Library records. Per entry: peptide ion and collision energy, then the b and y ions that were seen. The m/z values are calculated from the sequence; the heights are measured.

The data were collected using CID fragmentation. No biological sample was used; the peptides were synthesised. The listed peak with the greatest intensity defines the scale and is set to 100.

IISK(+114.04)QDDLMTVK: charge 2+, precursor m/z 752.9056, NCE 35
    (227.175 1) [b2]
    (246.181 2) [y2]
    (314.207 2) [b3]
    (347.229 8) [y3]
    (353.694 1) [y6++]
    (400.219 1) [b6++]
    (457.733 3) [b7++]
    (478.269 6) [y4]
    (556.345 5) [b4]
    (591.353 10) [y5]
    (596.306 13) [y9++]
    (630.319 10) [b10++]
    (639.822 100) [y10++]
    (679.853 2) [b11++]
    (684.404 4) [b5]
    (696.364 18) [y11++]
    (706.380 9) [y6]
    (799.431 3) [b6]
    (821.407 14) [y7]
    (914.458 6) [b7]
    (949.466 22) [y8]
    (1027.542 4) [b8]
    (1158.582 6) [b9]
    (1191.604 3) [y9]
    (1259.630 3) [b10]
    (1278.636 16) [y10]
    (1358.698 7) [b11]

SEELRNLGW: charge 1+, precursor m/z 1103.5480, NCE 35
    (346.124 2) [b3]
    (459.209 3) [b4]
    (615.310 16) [b5]
    (645.347 4) [y5]
    (729.353 11) [b6]
    (758.431 100) [y6]
    (842.437 5) [b7]
    (887.473 45) [y7]
    (899.458 13) [b8]
    (1016.516 1) [y8]

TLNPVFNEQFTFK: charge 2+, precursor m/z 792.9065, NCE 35
    (294.181 2) [y2]
    (329.182 6) [b3]
    (395.229 5) [y3]
    (525.303 4) [b5]
    (542.297 7) [y4]
    (580.293 1) [y9++]
    (628.819 27) [y10++]
    (670.356 4) [y5]
    (672.372 6) [b6]
    (685.841 100) [y11++]
    (799.398 3) [y6]
    (913.441 14) [y7]
    (915.457 2) [b8]
    (1043.516 4) [b9]
    (1060.510 24) [y8]
    (1159.578 3) [y9]
    (1190.584 2) [b10]
    (1256.631 75) [y10]
    (1291.632 2) [b11]
    (1370.674 11) [y11]
    (1438.700 2) [b12]

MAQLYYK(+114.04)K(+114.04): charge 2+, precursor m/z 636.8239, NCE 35
    (203.085 4) [b2]
    (261.156 43) [y1]
    (331.143 42) [b3]
    (415.214 2) [y4++]
    (444.228 32) [b4]
    (471.756 2) [y5++]
    (503.294 67) [y2]
    (506.750 10) [b7++]
    (535.785 42) [y6++]
    (571.304 21) [y7++]
    (607.291 53) [b5]
    (666.357 99) [y3]
    (770.354 35) [b6]
    (829.420 100) [y4]
    (942.504 54) [y5]
    (1012.492 49) [b7]
    (1070.563 8) [y6]
    (1141.600 3) [y7]

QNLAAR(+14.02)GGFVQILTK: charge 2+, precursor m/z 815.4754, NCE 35
    (243.109 32) [b2]
    (248.160 10) [y2]
    (356.193 18) [b3]
    (361.245 39) [y3]
    (363.206 2) [b7++]
    (391.717 4) [b8++]
    (424.766 8) [y7++]
    (427.230 7) [b4]
    (453.276 7) [y8++]
    (465.251 6) [b9++]
    (474.329 47) [y4]
    (481.787 10) [y9++]
    (498.267 12) [b5]
    (514.785 22) [b10++]
    (566.846 7) [y10++]
    (578.815 68) [b11++]
    (602.387 24) [y5]
    (635.357 80) [b12++]
    (637.883 15) [y12++]
    (668.384 23) [b6]
    (691.899 21) [b13++]
    (694.425 26) [y13++]
    (701.456 30) [y6]
    (725.405 30) [b7]
    (742.423 42) [b14++]
    (751.446 73) [y14++]
    (782.427 22) [b8]
    (848.524 6) [y7]
    (905.545 17) [y8]
    (929.495 28) [b9]
    (962.567 31) [y9]
    (1028.564 52) [b10]
    (1132.684 11) [y10]
    (1156.622 68) [b11]
    (1203.721 11) [y11]
    (1269.706 83) [b12]
    (1274.758 12) [y12]
    (1382.790 100) [b13]
    (1387.842 3) [y13]
    (1483.838 16) [b14]
    (1501.885 4) [y14]